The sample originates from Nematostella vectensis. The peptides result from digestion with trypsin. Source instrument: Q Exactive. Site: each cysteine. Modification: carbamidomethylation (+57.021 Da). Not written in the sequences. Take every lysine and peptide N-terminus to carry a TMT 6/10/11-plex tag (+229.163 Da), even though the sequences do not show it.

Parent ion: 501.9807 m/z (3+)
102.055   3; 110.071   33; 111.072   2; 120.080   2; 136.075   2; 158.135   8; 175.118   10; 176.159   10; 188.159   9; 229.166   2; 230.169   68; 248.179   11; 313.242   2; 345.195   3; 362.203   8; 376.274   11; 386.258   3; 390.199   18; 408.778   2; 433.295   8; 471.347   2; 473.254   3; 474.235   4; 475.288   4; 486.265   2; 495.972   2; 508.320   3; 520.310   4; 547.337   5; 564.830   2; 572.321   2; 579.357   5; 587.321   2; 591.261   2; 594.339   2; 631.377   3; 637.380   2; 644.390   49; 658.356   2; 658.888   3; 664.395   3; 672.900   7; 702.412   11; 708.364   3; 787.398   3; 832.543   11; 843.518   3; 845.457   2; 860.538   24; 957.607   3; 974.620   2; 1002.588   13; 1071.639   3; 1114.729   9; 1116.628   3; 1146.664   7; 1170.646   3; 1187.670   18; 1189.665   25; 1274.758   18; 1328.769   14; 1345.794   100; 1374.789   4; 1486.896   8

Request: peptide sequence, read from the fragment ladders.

The precursor appears at m/z 501.9807 with charge 3+; its neutral mass is 1502.920 Da.

y ladder as read from the C-terminus, with water plus a proton (19.018) as the base:
y1 376.274: +357.256 = K(+229.16)
y2 433.295: +57.021 = G
y3 547.337: +114.042 = N
y4 644.390: +97.053 = P
y6 1114.729: +470.339 = maybe K(+229.16) + L/I; order not shown
From the final y ion to the whole peptide (MH+): 389.20 = C(+57.02) with the terminal +229.16

We read the b series from the N-terminus, starting from a proton (1.007):
b1 390.199: +389.192 = C(+57.02) with the terminal +229.16
b3 860.538: +470.339 = maybe K(+229.16) + L/I; order not shown
b5 1071.639: +211.101 = maybe N + P; order not shown
MH+ - H2O - last b ion: 414.28 = maybe G + K(+229.16); order not shown

Partial sequence: C<gap 470.339>PNGK.

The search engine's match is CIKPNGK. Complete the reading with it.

Gap 470.339 -> IK[TMT6plex] (470.342)
Its calculated mass is 1502.921 Da, and the precursor gives 1502.920.

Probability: 90%
Also possible: CKLPNGK, probability 10%
Peak identities, assuming the first:
376.274	y1
433.295	y2
547.337	y3
644.390	y4
1114.729	y6
390.199	b1
860.538	b3
1071.639	b5
564.830	b6(2+)
843.518	b3-NH3
362.203	a1
475.288	a2
832.543	a3
495.972	parent-H2O(3+)
230.169	intact tag